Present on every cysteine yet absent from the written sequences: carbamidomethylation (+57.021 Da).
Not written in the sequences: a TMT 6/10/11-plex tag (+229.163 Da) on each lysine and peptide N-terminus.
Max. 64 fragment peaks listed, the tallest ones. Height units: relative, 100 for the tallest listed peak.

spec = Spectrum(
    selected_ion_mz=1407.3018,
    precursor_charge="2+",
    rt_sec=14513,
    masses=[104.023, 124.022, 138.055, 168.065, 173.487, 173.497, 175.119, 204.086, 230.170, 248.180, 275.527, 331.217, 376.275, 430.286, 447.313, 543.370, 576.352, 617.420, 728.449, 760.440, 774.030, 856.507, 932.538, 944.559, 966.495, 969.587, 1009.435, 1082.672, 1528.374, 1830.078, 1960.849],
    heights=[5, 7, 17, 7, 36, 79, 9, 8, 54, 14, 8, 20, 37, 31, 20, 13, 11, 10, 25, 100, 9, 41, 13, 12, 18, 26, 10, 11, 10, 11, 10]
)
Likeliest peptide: TVLGQQILGQLDSSSLALPSEAK
Posterior probability: 0.99
Other contenders: n/a
Modified residues: only the fixed ones | Elemental formula: C118[13C]8H215N29[15N]2O40 | Calculated monoisotopic mass: 2812.5952 Da | Precursor mass error: -2.2 ppm | Explained intensity: 59% | Cleavages seen: 12 of 22
Peaks accounted for:
760.44 → y5
230.17 → intact tag
856.51 → b6
376.28 → y1
430.29 → b2
969.59 → b7
728.45 → b5
331.22 → b1
447.31 → y2
543.37 → b3
944.56 → y7
1082.67 → b8
576.35 → y3

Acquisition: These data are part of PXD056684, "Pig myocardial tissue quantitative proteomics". Sample from Sus scrofa domesticus. Recorded for this sample: strain: Large White; material: myocardial tissue. Proteolysis: trypsin. Peptides were fragmented with HCD and the spectra were recorded on Orbitrap Fusion.